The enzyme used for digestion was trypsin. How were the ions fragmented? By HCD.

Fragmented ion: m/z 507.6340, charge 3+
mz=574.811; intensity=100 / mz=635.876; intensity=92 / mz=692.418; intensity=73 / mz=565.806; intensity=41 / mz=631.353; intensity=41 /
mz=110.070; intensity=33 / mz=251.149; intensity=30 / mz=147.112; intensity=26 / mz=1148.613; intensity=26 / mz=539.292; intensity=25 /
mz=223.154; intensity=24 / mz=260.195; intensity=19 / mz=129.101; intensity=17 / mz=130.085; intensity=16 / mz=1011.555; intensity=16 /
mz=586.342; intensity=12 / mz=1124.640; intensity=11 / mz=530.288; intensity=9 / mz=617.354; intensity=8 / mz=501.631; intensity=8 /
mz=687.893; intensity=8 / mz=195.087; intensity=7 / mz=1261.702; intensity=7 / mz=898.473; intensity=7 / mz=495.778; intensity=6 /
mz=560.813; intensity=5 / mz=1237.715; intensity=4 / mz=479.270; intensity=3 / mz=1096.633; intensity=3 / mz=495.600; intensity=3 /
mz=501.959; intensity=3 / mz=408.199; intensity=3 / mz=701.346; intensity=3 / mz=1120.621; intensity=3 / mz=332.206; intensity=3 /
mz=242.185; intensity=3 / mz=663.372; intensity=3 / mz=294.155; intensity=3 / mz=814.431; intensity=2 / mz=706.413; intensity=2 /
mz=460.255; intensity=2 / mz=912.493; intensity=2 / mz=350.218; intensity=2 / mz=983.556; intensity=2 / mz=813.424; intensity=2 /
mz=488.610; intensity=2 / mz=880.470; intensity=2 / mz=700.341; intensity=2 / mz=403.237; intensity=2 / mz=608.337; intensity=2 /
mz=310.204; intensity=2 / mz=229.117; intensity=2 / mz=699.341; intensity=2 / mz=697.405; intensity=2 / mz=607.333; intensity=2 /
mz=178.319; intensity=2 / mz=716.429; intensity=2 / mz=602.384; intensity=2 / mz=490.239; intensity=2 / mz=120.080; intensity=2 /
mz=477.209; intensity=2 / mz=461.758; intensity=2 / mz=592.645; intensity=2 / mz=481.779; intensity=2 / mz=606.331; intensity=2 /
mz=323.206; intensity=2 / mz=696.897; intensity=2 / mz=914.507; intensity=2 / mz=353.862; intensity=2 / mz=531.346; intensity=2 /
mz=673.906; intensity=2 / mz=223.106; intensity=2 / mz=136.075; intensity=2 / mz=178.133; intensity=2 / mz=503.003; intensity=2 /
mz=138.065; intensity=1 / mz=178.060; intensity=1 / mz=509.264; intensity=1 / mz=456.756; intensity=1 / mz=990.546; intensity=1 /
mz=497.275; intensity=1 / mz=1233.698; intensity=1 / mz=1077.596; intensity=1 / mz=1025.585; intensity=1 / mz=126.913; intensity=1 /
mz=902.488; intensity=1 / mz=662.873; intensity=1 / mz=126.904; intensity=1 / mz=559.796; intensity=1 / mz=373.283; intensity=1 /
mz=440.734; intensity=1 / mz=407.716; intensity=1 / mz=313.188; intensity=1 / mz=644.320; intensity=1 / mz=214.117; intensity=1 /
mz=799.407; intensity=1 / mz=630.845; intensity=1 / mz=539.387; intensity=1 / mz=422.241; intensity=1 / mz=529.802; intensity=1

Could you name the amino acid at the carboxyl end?
That is lysine (K).

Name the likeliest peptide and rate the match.
HLVIRGENASAILK (prob. 0.99)

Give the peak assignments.
574.811 (b11 2+), 635.876 (y12 2+), 692.418 (y13 2+), 565.806 (b11-H2O 2+), 631.353 (b12 2+), 110.070 (immonium H), 251.149 (b2), 147.112 (y1), 1148.613 (b11), 539.292 (b10 2+), 223.154 (a2), 260.195 (y2), 129.101 (y1-H2O), 130.085 (y1-NH3), 586.342 (y11 2+), 530.288 (b10-H2O 2+), 501.631 (p-H2O 3+), 687.893 (b13 2+), 1261.702 (b12), 495.778 (b9 2+), 501.959 (p-NH3 3+), 1120.621 (a11), 332.206 (b3-H2O), 242.185 (y2-H2O), 460.255 (b8 2+), 350.218 (b3), 403.237 (b7 2+), 310.204 (b5 2+), 716.429 (y7), 602.384 (y6), 531.346 (y5), 990.546 (b9), 1233.698 (a12), 902.488 (y9), 373.283 (y3), 529.802 (y10 2+)
Probably mixed in: GHVNVVVIGHVDSGK, 3+, precursor 506.28. Ions: 195.087 (b2), 294.155 (b3), 408.199 (b4), 606.331 (b6), 699.341 (y7)